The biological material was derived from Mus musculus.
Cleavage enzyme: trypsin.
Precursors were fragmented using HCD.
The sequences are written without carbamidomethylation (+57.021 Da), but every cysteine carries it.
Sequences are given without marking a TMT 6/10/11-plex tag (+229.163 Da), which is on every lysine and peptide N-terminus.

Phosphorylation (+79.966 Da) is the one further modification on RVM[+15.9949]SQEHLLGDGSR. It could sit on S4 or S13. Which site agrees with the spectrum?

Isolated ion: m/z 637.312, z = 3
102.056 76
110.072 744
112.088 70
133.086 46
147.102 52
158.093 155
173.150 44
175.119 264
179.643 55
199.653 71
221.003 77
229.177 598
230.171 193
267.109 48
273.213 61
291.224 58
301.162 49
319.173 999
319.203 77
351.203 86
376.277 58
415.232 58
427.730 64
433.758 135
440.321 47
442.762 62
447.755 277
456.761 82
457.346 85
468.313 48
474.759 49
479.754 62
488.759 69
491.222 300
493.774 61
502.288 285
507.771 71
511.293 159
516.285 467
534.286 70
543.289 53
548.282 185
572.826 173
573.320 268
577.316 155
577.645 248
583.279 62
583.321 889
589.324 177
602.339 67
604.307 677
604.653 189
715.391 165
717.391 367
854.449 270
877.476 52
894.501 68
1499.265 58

Looking at y_3 at 319.173, y_6 at 604.307 and y_7 at 717.391, the match is with S4, not with S13. Position of the modification: S4. Written out: RVM[+15.9949]S[+79.9663]QEHLLGDGSR.

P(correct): 99%
Annotated peaks: 102.06 (imm(E)), 110.07 (imm(H)), 112.09 (imm(R-NH3)), 158.09 (y_1-NH3), 175.12 (y_1), 230.17 (intact tag), 267.11 (internal EH), 301.16 (y_3-H2O), 319.17 (y_3), 351.20 (b_4-H3PO4^2), 415.23 (b_5-H3PO4^2), 427.73 (y_8^2), 457.35 (a_2), 468.31 (b_2-NH3), 479.75 (b_6-H3PO4^2), 491.22 (y_5), 548.28 (b_7-H3PO4^2), 604.31 (y_6), 604.65 (prec-H3PO4^3), 717.39 (y_7), 854.45 (y_8)